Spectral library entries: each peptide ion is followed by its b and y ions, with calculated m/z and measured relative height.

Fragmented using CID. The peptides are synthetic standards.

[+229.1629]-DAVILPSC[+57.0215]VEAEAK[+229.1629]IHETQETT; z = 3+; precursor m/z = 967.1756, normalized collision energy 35
(1715.86,0.02) <y13>
(1586.82,0.05) <y12>
(1584.81,0.03) <b13>
(1515.79,0.03) <y11>
(1513.78,0.03) <b12>
(1386.74,0.06) <y10>
(1384.73,0.03) <b11>
(1315.71,0.14) <y9>
(1313.70,0.09) <b10>
(1278.16,0.05) <y21^2+>
(1275.69,0.02) <b19^2+>
(1242.65,0.06) <y20^2+>
(1211.66,0.08) <b18^2+>
(1193.11,0.06) <y19^2+>
(1184.65,0.05) <b9>
(1161.13,0.36) <b17^2+>
(1136.57,0.08) <y18^2+>
(1096.61,0.28) <b16^2+>
(1085.59,0.09) <b8>
(1080.03,0.09) <y17^2+>
(1028.08,1.00) <b15^2+>
(971.54,0.36) <b14^2+>
(958.45,0.09) <y8>
(925.56,0.06) <b7>
(907.97,0.94) <y14^2+>
(858.44,0.27) <y13^2+>
(845.36,0.53) <y7>
(838.52,0.05) <b6>
(793.91,0.16) <y12^2+>
(758.40,0.08) <y11^2+>
(741.47,0.67) <b5>
(708.30,0.03) <y6>
(693.87,0.09) <y10^2+>
(658.36,0.02) <y9^2+>
(628.39,0.37) <b4>
(579.26,0.05) <y5>
(515.30,0.19) <b3>
(478.21,0.02) <y4>
(416.23,0.11) <b2>
(345.20,0.17) <b1>

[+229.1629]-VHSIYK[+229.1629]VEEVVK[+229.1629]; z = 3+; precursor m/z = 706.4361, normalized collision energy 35
(1451.89,0.01) <y8>
(1414.85,0.01) <b8>
(1288.82,0.02) <y7>
(931.57,0.12) <y6>
(895.03,1.00) <y11^2+>
(871.52,0.18) <b11^2+>
(832.50,0.20) <y5>
(829.48,0.07) <b5>
(826.51,0.30) <y10^2+>
(821.98,0.38) <b10^2+>
(782.99,0.18) <y9^2+>
(772.45,0.44) <b9^2+>
(726.45,0.28) <y8^2+>
(666.41,0.12) <b4>
(644.92,0.16) <y7^2+>
(643.41,0.30) <b7^2+>
(593.87,0.36) <b6^2+>
(574.41,0.25) <y3>
(553.33,0.06) <b3>
(475.34,0.23) <y2>
(466.30,0.13) <b2>
(416.75,0.02) <y5^2+>
(376.28,0.30) <y1>
(329.24,0.22) <b1>

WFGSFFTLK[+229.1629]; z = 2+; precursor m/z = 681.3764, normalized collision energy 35
(1175.67,0.03) <y8>
(1028.60,0.43) <y7>
(986.48,0.18) <b8>
(971.58,0.10) <y6>
(884.54,0.28) <y5>
(873.39,0.13) <b7>
(772.35,0.14) <b6>
(737.48,0.68) <y4>
(625.28,0.27) <b5>
(590.41,0.56) <y3>
(588.34,0.14) <y8^2+>
(514.80,0.12) <y7^2+>
(489.36,0.51) <y2>
(486.29,0.14) <y6^2+>
(478.21,0.16) <b4>
(391.18,0.04) <b3>
(376.28,1.00) <y1>
(369.24,0.04) <y4^2+>
(334.15,0.14) <b2>

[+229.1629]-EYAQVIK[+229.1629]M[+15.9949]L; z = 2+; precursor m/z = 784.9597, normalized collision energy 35
(1290.78,0.01) <b7>
(1210.71,0.17) <y8>
(1047.64,0.13) <y7>
(976.61,0.11) <y6>
(933.52,0.34) <b6>
(848.55,0.11) <y5>
(820.44,0.37) <b5>
(749.48,0.17) <y4>
(721.37,0.29) <b4>
(719.41,0.33) <b8^2+>
(645.89,1.00) <b7^2+>
(636.40,0.18) <y3>
(593.31,0.19) <b3>
(522.28,0.19) <b2>
(359.21,0.19) <b1>

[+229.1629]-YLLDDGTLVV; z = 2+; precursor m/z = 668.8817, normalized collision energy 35
(1120.61,1.00) <b8>
(1007.52,0.29) <b7>
(619.40,0.14) <b3>
(217.15,0.14) <y2>

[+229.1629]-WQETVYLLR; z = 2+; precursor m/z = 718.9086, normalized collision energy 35
(1262.70,0.49) <b8>
(1149.61,0.72) <b7>
(1036.53,0.94) <b6>
(1021.57,0.92) <y8>
(893.51,0.45) <y7>
(873.47,1.00) <b5>
(774.40,0.35) <b4>
(764.47,0.74) <y6>
(673.35,0.80) <b3>
(663.42,0.37) <y5>
(564.35,0.28) <y4>
(544.31,0.40) <b2>
(447.26,0.03) <y7^2+>
(416.25,0.42) <b1>
(401.29,0.11) <y3>
(288.20,0.12) <y2>

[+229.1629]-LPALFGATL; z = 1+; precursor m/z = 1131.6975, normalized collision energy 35
(1000.60,1.00) <b8>
(899.56,0.69) <b7>
(828.52,0.32) <b6>
(789.45,0.73) <y8>
(771.50,0.64) <b5>
(624.43,0.39) <b4>
(621.36,0.03) <y6>
(511.34,0.17) <b3>
(508.28,0.03) <y5>
(440.31,0.02) <b2>
(343.25,0.11) <b1>

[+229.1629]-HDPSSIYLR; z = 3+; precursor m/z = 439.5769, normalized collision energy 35
(835.47,0.04) <y7>
(753.37,0.03) <b5>
(738.41,0.05) <y6>
(666.34,0.04) <b4>
(651.38,0.27) <y5>
(579.31,0.03) <b3>
(571.81,0.02) <b8^2+>
(564.35,0.21) <y4>
(515.26,0.04) <b7^2+>
(482.26,0.41) <b2>
(475.75,0.04) <y8^2+>
(451.27,0.32) <y3>
(418.24,1.00) <y7^2+>
(377.19,0.11) <b5^2+>
(369.71,0.03) <y6^2+>
(367.23,0.16) <b1>
(333.67,0.25) <b4^2+>
(326.19,0.05) <y5^2+>
(290.16,0.13) <b3^2+>
(288.20,0.05) <y2>
(282.68,0.04) <y4^2+>
(241.63,0.18) <b2^2+>
(184.12,0.02) <b1^2+>
(175.12,0.02) <y1>